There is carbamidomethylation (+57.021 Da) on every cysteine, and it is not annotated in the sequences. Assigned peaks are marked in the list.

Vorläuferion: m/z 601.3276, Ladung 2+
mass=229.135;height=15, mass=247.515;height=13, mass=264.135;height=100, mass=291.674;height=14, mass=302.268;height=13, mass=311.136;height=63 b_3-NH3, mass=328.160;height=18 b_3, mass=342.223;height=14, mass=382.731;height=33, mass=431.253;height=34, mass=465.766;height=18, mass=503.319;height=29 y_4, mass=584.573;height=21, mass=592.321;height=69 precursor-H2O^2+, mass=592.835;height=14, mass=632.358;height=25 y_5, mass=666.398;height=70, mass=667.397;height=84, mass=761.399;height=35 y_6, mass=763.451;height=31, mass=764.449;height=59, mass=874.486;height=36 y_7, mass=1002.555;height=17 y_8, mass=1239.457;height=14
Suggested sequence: QAQLEEGK(lac)VK
Chance of being right: 80%
Alternatives: QAQLEEGKVK(lac) (5%)
Too few site-determining ions to place the modification firmly.
Species: Homo sapiens

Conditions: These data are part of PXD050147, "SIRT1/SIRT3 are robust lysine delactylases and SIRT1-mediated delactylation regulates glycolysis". The biological source of the sample is Homo sapiens. Cleaved with trypsin. The peptide ions were fragmented by HCD; the mass spectrometer was Q Exactive HF.